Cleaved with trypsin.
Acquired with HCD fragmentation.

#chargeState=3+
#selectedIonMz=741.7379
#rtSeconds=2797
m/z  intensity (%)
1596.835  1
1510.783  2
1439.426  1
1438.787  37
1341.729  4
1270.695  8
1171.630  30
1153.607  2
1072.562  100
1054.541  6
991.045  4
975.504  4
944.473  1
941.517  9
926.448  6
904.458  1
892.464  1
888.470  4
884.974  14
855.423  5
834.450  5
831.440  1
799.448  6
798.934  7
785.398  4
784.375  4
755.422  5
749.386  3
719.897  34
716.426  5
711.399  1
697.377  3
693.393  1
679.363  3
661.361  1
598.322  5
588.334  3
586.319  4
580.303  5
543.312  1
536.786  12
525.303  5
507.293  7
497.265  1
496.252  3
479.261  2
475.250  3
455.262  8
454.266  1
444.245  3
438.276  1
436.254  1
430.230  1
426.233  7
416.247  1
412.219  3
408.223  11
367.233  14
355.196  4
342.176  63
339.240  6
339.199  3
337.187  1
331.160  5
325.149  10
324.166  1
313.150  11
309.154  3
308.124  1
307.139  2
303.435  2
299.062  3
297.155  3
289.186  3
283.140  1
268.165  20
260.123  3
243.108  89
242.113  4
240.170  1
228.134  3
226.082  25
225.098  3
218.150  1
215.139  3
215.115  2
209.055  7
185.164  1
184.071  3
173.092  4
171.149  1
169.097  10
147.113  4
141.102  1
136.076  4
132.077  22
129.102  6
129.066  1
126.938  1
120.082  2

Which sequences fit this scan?
NQVITASAPAVVPSGDKIGEAAK
Assignment confidence: almost certain

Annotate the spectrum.
129.102 [y(1)-H2O], 141.102 [int(AP-CO)], 147.113 [y(1)], 169.097 [int(AP)], 173.092 [int(TA)], 215.115 [a(2)], 215.139 [int(IT)], 218.150 [y(2)], 225.098 [b(2)-H2O], 226.082 [b(2)-NH3], 228.134 [int(QV)], 242.113 [int(PSG)], 243.108 [b(2)], 260.123 [int(TAS)], 268.165 [int(PAV)], 289.186 [y(3)], 324.166 [b(3)-H2O], 325.149 [b(3)-NH3], 331.160 [int(TASA)], 339.199 [int(APAV)], 342.176 [b(3)], 367.233 [int(PAVV)], 455.262 [b(4)], 475.250 [y(5)], 536.786 [y(11)²⁺], 586.319 [y(12)²⁺], 588.334 [y(6)], 598.322 [int(PSGDKI)], 716.426 [y(7)], 719.897 [y(15)²⁺], 755.422 [y(16)²⁺], 798.934 [y(17)²⁺], 834.450 [y(18)²⁺], 884.974 [y(19)²⁺], 888.470 [y(9)], 941.517 [y(20)²⁺], 975.504 [y(10)], 991.045 [y(21)²⁺], 1054.541 [y(11)-H2O], 1072.562 [y(11)], 1153.607 [y(12)-H2O], 1171.630 [y(12)], 1270.695 [y(13)], 1341.729 [y(14)], 1438.787 [y(15)]